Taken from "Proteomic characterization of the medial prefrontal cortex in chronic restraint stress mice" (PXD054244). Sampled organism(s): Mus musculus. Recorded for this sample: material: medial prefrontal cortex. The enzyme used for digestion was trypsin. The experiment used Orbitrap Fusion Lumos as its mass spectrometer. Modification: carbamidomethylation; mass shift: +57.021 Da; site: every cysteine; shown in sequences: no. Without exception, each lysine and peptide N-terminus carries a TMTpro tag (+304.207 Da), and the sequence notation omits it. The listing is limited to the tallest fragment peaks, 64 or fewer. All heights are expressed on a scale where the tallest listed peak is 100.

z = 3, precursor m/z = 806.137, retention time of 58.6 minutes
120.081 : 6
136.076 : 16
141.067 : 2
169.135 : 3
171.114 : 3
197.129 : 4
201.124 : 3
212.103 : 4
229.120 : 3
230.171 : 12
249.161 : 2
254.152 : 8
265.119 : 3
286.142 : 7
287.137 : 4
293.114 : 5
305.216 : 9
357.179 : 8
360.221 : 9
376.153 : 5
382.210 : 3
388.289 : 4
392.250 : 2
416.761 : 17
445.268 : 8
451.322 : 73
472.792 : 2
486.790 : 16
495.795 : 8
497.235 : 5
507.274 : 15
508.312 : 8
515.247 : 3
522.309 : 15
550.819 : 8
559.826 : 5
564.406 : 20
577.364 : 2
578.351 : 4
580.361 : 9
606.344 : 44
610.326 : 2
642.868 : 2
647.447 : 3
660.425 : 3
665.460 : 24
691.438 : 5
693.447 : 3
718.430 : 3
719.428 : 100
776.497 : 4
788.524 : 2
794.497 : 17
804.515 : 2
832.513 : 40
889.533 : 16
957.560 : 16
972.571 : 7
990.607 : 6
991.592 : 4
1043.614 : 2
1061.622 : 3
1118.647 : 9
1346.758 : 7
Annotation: 136.076 = immonium Y, 171.114 = int(LG), 201.124 = int(LD-CO), 229.120 = int(LD), 265.119 = int(YE-CO), 286.142 = int(GLD), 287.137 = int(GTAG), 293.114 = int(YE), 305.216 = tag ion, 357.179 = int(AGLD), 392.250 = b1, 451.322 = y1, 507.274 = b2, 564.406 = y2, 578.351 = a3, 606.344 = b3, 647.447 = y3-H2O, 665.460 = y3, 691.438 = a4, 719.428 = b4, 794.497 = y4, 804.515 = a5, 832.513 = b5, 889.533 = b6, 957.560 = y5, 972.571 = b7-H2O, 1043.614 = b8-H2O, 1061.622 = b8, 1118.647 = b9, 1346.758 = b11
Candidate sequences:
- SDVLLGTAGLDIYETLK (high)
Molecular formula: C97[13C]14H184N20[15N]4O34; Calculated mass: 2415.3758 Da; Cleavages seen: 14 of 16; Protein: E3 ubiquitin-protein ligase Itchy (Itch, Q8C863); Protein's organism: Mus musculus; Observed mass: 2415.389 Da